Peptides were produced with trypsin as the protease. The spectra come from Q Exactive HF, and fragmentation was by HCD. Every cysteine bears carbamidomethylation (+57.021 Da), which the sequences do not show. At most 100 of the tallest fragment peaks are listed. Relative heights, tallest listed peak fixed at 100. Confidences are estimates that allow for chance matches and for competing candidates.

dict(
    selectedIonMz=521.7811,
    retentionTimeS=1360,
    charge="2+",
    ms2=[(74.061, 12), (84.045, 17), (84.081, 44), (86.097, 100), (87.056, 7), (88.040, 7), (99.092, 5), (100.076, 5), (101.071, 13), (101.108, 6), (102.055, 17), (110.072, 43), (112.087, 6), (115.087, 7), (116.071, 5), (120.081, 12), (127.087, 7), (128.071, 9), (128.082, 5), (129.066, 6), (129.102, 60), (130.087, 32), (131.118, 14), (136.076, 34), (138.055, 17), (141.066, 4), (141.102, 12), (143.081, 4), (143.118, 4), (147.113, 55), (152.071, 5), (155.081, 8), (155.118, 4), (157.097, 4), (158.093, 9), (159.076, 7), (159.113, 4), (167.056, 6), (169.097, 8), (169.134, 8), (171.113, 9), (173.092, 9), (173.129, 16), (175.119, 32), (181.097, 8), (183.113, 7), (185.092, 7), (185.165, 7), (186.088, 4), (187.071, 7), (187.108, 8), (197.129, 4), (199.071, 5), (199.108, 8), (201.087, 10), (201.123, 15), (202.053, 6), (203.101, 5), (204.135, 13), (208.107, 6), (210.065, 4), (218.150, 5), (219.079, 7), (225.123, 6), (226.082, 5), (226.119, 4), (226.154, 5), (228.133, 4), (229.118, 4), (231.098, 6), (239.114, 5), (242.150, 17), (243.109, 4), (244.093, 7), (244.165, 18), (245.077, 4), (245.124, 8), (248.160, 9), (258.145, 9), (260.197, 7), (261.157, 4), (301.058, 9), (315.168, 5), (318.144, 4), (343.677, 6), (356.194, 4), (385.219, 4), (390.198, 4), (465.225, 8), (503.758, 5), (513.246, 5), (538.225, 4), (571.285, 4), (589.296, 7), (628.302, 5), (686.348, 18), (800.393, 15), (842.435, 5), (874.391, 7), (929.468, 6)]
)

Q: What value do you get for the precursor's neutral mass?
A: 1041.548 Da, i.e. (m/z − 1.00728) × 2.

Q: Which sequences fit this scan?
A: {"LSDQLTHTK": "probable, 95%"}

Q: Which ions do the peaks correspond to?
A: 147.113 is y1 +K | 248.160 is y2 +T | 385.219 is y3 +H | 842.435 is y7 | 929.468 is y8 +S | 201.123 is b2 +LS | 129.102 is y1-18 | 130.087 is y1-17 | 183.113 is b2-18 | 173.129 is a2 | 74.061 is T immonium | 84.045 is Q-17 immonium | 84.081 is K-17 immonium | 86.097 is L/I immonium | 88.040 is D immonium | 101.071 is Q immonium | 101.108 is K immonium | 110.072 is H immonium

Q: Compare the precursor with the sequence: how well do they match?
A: From the calculated m/z, 521.7800, an error of +2.1 ppm follows.

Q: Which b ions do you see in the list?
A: b2.

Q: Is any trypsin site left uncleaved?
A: None.